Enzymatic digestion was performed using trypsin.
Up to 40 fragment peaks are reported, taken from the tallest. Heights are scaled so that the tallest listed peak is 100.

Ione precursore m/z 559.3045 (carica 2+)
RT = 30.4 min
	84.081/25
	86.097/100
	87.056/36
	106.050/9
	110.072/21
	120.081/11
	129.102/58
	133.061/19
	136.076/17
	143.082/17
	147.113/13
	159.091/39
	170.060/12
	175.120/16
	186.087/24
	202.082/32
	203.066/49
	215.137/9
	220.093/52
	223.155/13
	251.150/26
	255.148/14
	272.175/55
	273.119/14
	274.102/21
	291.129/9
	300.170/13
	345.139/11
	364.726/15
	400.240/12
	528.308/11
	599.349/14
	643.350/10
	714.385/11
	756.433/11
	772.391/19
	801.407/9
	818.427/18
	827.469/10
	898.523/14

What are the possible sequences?
WIKNTIAANS - almost certain

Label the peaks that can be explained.
86.097 [imm(L/I)], 272.175 [a2], 220.093 [y2], 203.066 [y2-NH3], 159.091 [imm(W)], 87.056 [imm(N)], 202.082 [y2-H2O], 84.081 [imm(K-NH3)], 186.087 [int(AN)], 274.102 [y3-NH3], 818.427 [y8], 143.082 [int(AA)], 273.119 [y3-H2O], 898.523 [b8], 300.170 [b2], 756.433 [b6], 345.139 [y4-NH3], 827.469 [b7], 643.350 [b5], 215.137 [int(TI)], 106.050 [y1], 801.407 [y8-NH3], 291.129 [y3]

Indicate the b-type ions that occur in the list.
b2, b5, b6, b7 and b8.

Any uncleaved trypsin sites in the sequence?
1 missed, following K3.

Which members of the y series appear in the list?
y1, y2, y3 and y8.